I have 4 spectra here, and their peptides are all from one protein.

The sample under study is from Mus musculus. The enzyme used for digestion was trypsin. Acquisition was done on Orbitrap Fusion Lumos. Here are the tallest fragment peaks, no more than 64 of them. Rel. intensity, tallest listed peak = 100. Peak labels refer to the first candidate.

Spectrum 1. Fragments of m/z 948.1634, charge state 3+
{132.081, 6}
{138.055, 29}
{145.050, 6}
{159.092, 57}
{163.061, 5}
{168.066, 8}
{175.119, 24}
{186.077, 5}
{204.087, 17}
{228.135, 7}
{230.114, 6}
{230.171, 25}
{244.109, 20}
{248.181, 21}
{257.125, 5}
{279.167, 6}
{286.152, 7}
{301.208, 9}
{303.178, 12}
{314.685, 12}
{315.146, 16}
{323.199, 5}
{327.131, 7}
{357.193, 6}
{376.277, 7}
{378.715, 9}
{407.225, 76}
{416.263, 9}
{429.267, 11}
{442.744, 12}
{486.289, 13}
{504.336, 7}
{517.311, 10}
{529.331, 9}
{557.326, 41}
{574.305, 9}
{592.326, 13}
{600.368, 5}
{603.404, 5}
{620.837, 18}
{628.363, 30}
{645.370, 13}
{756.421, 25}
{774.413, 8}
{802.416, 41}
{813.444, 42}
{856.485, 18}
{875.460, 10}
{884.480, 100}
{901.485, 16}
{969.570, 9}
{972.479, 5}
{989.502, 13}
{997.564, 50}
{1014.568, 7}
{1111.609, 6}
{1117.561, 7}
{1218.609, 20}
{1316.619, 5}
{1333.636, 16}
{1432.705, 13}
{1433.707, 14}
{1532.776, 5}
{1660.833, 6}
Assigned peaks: y1 at 175.12, y2 at 303.18, y3 at 416.26, y4 at 517.31, y5 at 645.37, y6 at 774.41, y7 at 875.46, y8 at 989.50, y9 at 1117.56, y10 at 1218.61, y11 at 1333.64, y12 at 1432.71, b1 at 301.21, b2 at 429.27, b3 at 486.29, b4 at 557.33, b5 at 628.36, b6 at 756.42, b7 at 813.44, b8 at 884.48, b9 at 997.56, y2-17 at 286.15, y8-17 at 972.48, y11-17 at 1316.62, a4 at 529.33, a5 at 600.37, a8 at 856.49, a9 at 969.57, internal GAV at 228.14, internal TQ at 230.11, internal WG at 244.11, internal QGA at 257.13, internal WGA at 315.15, internal IWG at 357.19, imm(W) at 159.09, intact tag at 230.17, y12 13C at 1433.71
Ranked matches:
- (+229.16)-AQGAAQGAIWGAVVDTQNTEQTLQR | 99%

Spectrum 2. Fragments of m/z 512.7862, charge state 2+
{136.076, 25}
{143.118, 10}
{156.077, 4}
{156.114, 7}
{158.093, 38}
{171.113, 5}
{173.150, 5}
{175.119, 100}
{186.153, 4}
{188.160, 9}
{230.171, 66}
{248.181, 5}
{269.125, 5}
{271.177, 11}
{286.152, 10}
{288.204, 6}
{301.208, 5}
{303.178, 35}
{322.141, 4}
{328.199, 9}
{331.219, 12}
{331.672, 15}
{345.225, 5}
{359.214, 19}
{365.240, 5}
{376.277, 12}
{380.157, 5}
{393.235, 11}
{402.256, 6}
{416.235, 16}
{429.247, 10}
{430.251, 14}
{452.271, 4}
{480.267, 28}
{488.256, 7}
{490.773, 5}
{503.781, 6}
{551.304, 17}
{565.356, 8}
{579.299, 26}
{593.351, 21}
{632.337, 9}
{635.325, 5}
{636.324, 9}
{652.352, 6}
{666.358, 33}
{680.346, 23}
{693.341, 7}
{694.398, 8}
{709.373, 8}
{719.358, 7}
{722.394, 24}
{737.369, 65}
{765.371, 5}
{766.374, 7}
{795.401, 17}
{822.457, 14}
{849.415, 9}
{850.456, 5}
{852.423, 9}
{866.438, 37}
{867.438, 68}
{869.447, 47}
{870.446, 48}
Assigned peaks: y1 at 175.12, y2 at 288.20, y3 at 345.23, y6 at 666.36, b1 at 359.21, b2 at 416.24, b3 at 579.30, b4 at 680.35, b5 at 737.37, b6 at 850.46, y1-17 at 158.09, y2-17 at 271.18, y3-17 at 328.20, y4-17 at 429.25, b5-18 at 719.36, a1 at 331.22, a3 at 551.30, a4 at 652.35, a5 at 709.37, a6 at 822.46, prec-18(2+) at 503.78, internal GYT at 322.14, imm(Y) at 136.08, intact tag at 230.17
Ranked matches:
- (+229.16)-EGYTGLR | 99%

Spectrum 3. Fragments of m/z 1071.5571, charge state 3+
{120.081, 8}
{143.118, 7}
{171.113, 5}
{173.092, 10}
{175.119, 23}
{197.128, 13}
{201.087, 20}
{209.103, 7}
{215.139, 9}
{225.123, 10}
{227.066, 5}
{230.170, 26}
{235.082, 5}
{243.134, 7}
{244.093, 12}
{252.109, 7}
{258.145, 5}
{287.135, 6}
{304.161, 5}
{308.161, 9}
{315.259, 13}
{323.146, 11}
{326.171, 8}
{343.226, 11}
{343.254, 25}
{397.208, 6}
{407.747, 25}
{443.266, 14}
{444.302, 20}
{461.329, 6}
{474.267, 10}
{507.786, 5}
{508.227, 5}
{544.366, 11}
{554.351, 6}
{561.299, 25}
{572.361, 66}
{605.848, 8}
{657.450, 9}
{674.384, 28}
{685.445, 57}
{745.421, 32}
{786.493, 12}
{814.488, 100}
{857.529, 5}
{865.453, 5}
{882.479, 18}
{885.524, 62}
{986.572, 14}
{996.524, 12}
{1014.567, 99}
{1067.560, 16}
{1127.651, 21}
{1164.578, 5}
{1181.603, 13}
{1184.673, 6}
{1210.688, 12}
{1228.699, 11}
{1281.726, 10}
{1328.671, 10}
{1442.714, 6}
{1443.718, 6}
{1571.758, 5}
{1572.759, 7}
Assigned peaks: y1 at 175.12, y2 at 304.16, y4 at 474.27, y5 at 561.30, y6 at 674.38, y7 at 745.42, y8 at 882.48, y9 at 996.52, y10 at 1067.56, y11 at 1181.60, y12 at 1328.67, y13 at 1442.71, y14 at 1571.76, b1 at 343.25, b2 at 444.30, b3 at 572.36, b4 at 685.45, b5 at 814.49, b6 at 885.52, b7 at 1014.57, b8 at 1127.65, b9 at 1228.70, y2-17 at 287.14, y8-17 at 865.45, b3-18 at 554.35, b9-18 at 1210.69, b10-18 at 1281.73, a1 at 315.26, a3 at 544.37, a4 at 657.45, a5 at 786.49, a6 at 857.53, a7 at 986.57, internal AV-28 at 143.12, internal AV at 171.11, internal TA at 173.09, internal LT-18 at 197.13, internal EA at 201.09, internal HA at 209.10, internal LT at 215.14, internal LE-18 at 225.12, internal LE at 243.13, internal QD at 244.09, internal NH at 252.11, internal LSG at 258.15, internal ANH at 323.15, imm(F) at 120.08, intact tag at 230.17, y13 13C at 1443.72, y14 13C at 1572.76
Ranked matches:
- (+229.16)-LTQLEAELTAVQDENFNANHALSGLER | 99%

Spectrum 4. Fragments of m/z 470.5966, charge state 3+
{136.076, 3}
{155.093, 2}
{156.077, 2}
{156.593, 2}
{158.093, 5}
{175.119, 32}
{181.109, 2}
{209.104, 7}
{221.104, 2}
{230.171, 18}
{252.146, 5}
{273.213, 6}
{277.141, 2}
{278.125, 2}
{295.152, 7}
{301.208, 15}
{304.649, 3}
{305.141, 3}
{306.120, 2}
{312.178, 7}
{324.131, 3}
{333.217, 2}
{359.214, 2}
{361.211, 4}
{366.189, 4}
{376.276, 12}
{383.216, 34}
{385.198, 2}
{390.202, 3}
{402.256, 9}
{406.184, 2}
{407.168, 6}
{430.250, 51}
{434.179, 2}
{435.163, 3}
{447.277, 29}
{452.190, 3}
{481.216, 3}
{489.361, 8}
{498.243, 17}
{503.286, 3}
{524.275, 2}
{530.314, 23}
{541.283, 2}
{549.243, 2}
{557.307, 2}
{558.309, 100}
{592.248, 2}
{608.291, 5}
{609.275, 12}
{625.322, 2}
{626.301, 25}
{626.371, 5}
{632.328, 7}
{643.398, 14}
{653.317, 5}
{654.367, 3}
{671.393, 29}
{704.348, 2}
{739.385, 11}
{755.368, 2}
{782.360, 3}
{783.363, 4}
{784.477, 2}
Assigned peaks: y1 at 175.12, y2 at 312.18, y2(2+) at 156.59, y3 at 383.22, y4 at 498.24, y5 at 626.30, y6 at 739.39, b1 at 301.21, b2 at 430.25, b3 at 558.31, b4 at 671.39, b5 at 784.48, y1-17 at 158.09, y2-17 at 295.15, y3-17 at 366.19, y4-17 at 481.22, y5-18 at 608.29, y5-17 at 609.28, y5-18(2+) at 304.65, y5-17(2+) at 305.14, b3-17 at 541.28, b4-17 at 654.37, a1 at 273.21, a2 at 402.26, a3 at 530.31, a4 at 643.40, internal AH-28 at 181.11, internal AH at 209.10, internal DAH at 324.13, internal QDAH at 452.19, intact tag at 230.17
Ranked matches:
- (+229.16)-AEQLLQDAHR | 99%

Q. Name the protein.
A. Laminin subunit beta-2 (Lamb2, Q61292).